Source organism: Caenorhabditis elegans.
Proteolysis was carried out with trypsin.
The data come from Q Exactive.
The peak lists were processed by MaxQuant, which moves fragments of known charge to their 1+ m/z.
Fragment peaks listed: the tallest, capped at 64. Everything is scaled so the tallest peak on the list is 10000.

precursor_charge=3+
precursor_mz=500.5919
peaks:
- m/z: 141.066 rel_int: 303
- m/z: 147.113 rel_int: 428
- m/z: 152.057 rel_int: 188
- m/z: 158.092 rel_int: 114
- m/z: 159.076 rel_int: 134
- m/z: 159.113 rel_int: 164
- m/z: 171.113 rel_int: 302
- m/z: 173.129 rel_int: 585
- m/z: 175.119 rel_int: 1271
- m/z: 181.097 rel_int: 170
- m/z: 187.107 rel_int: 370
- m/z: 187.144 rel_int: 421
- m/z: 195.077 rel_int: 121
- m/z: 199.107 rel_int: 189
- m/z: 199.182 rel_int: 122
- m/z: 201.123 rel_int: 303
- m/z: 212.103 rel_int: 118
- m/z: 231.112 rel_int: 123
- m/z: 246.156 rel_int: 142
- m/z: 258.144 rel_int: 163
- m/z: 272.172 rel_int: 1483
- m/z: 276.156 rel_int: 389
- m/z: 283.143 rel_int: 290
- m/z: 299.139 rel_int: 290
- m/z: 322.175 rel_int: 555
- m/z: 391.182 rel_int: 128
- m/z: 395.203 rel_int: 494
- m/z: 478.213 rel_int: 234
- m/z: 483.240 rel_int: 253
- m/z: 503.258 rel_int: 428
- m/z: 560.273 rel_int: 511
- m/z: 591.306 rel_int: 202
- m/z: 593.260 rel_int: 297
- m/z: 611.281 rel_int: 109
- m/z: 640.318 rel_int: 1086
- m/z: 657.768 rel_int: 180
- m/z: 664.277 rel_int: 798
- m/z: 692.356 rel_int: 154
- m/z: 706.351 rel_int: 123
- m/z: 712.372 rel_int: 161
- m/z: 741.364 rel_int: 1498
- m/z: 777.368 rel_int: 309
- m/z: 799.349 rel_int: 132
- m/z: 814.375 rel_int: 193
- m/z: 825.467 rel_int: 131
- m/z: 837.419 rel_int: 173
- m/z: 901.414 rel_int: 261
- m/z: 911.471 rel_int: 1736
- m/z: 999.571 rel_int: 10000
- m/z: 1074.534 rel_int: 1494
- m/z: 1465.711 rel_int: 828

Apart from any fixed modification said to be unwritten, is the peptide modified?
None to report.

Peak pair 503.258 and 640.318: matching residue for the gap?
The two peaks differ by 137.060; this matches histidine (H), residue mass 137.059.

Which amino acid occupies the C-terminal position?
Arginine, i.e. R.

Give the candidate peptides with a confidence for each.
NPTLYGITHEQAR (prob. 0.99)

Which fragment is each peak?
158.092: y1-NH3, 175.119: y1, 195.077: b2-NH3, 212.103: b2, 246.156: y2, 503.258: y4, 640.318: y5, 741.364: y6, 837.419: y7-NH3, 911.471: y8, 1074.534: y9

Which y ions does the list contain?
y1, y2, y4, y5, y6, y8 and y9.

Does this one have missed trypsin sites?
Zero missed sites.